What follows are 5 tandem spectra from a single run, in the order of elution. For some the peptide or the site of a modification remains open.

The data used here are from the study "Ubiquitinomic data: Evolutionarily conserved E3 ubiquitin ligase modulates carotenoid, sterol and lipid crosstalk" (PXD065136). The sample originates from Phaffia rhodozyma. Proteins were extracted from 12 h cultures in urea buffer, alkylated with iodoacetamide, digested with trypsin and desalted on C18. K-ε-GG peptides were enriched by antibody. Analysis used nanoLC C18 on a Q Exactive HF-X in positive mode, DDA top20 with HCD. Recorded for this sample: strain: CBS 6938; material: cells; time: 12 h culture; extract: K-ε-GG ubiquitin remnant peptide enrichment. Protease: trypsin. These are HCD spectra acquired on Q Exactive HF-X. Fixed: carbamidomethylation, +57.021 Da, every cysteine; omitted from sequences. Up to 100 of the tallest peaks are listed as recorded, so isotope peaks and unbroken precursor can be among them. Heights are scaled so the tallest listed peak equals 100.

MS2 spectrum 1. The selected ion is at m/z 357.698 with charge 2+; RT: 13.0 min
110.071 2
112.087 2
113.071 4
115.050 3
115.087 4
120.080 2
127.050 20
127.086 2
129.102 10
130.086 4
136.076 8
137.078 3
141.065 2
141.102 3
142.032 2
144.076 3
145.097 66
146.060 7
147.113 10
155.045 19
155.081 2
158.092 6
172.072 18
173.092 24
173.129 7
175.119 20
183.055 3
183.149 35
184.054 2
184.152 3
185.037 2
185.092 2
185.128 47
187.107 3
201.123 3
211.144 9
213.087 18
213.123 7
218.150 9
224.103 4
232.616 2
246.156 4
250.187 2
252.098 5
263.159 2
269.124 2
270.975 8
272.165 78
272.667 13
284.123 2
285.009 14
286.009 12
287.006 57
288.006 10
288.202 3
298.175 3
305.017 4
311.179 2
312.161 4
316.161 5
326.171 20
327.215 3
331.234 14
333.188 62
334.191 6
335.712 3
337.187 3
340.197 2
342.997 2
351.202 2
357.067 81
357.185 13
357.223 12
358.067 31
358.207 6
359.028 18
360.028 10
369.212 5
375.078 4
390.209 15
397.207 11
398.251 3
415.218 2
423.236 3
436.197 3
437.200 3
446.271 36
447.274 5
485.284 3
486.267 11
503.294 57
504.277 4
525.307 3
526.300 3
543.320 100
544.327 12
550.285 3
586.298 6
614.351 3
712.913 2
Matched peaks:
y1+ +R	175.119
y2+ +A	246.156
y3+ +S	333.188
y4+ +I	446.271
y5+ +P	543.320
y5++	272.165
b2+ +GN	172.072
b3+ +P	269.124
y1-NH3+	158.092
y3-NH3+	316.161
y5-NH3+	526.300
y5-H2O++	263.159
b2-NH3+	155.045
b3-NH3+	252.098
a2+	144.076
int PIS	298.175
int PISA	369.212
Imm-R-NH3	112.087
y5++ isotope	272.667
y3+ isotope	334.191
y4+ isotope	447.274
y5+ isotope	544.327
Putative peptide: GNPISAR 0.80 / none of these 0.20

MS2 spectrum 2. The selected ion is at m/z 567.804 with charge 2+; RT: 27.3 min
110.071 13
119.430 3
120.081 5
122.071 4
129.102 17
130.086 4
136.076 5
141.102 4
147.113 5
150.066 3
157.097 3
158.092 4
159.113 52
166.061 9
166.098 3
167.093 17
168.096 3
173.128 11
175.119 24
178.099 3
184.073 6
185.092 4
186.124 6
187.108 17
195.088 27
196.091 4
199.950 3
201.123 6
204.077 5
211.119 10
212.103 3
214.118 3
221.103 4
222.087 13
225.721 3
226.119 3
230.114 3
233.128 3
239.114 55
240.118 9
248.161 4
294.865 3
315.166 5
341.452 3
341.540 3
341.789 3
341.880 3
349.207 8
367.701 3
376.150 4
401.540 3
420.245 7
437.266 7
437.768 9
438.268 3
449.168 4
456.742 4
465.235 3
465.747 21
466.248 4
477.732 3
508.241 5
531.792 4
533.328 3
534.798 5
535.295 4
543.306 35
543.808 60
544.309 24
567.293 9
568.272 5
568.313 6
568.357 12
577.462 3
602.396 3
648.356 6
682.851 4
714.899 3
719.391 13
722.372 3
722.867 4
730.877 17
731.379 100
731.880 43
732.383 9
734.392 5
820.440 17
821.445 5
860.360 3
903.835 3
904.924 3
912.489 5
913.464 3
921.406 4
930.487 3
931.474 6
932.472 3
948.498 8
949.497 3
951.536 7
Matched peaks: none
Putative peptide: none found

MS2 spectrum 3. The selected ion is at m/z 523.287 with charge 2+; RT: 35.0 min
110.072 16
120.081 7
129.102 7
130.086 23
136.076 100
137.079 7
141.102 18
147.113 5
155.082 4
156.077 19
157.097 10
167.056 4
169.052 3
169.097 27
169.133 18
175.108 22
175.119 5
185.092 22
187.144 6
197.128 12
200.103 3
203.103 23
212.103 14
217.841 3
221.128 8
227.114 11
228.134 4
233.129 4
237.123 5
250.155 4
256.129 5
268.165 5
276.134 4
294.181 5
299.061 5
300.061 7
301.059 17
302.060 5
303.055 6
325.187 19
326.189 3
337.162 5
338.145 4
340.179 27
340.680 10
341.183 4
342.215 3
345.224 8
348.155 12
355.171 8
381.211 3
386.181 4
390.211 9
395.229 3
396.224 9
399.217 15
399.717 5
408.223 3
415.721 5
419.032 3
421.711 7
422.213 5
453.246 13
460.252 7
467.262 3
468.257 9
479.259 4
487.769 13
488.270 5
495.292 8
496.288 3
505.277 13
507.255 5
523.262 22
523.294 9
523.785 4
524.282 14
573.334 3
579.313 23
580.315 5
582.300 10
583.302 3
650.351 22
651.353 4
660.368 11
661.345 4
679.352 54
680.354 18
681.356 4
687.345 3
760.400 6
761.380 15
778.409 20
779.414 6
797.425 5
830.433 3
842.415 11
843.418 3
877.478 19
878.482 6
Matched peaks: none
Putative peptide: no reliable match

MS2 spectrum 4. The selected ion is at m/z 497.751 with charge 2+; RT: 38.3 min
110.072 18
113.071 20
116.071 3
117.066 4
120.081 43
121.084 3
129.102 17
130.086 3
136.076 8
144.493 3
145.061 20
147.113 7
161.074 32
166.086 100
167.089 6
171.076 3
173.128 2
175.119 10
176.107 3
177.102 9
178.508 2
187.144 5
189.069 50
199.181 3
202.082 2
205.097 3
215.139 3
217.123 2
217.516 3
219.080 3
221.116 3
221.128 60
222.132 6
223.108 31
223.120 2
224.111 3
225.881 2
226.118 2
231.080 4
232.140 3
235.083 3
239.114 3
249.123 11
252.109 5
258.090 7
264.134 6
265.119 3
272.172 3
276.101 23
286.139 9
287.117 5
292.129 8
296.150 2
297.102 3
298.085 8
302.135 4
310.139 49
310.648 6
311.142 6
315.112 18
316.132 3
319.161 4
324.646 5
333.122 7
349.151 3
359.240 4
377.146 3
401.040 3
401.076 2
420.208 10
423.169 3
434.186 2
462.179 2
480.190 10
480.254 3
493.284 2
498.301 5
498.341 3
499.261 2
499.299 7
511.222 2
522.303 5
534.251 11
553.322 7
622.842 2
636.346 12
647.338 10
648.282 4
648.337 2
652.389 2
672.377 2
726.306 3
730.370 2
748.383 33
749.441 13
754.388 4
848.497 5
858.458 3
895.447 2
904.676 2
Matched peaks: none
Putative peptide: unidentified

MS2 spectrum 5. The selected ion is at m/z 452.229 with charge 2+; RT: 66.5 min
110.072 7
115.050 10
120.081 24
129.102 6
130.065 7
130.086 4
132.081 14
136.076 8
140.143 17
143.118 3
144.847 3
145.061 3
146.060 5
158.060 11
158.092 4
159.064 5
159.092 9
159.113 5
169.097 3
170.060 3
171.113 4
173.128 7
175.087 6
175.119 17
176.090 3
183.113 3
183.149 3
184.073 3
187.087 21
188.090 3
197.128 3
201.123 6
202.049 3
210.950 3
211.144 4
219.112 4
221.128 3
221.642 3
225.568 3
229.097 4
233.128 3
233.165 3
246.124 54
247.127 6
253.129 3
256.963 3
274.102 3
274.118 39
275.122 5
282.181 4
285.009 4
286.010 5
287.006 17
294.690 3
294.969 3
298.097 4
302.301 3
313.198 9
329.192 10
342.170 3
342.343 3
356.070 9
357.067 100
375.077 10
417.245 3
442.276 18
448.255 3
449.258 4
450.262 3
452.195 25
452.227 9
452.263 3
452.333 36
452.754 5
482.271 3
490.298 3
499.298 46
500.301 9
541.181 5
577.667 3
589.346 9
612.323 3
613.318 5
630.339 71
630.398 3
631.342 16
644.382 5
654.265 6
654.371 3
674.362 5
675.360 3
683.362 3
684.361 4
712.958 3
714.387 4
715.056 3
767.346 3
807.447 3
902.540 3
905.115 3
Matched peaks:
y1+ +R	175.119
y4+ +PLG	442.276
y4++	221.642
y5+ +G	499.298
y6+ +M	630.339
b2+ +SW	274.118
y1-NH3+	158.092
y5-NH3+	482.271
y6-NH3+	613.318
a2+	246.124
precursor++	452.227
Imm-W	159.092
a2+ isotope	247.127
b2+ isotope	275.122
y5+ isotope	500.301
y6+ isotope	631.342
Putative peptide: SWMGPLGR 0.80 / none of these 0.20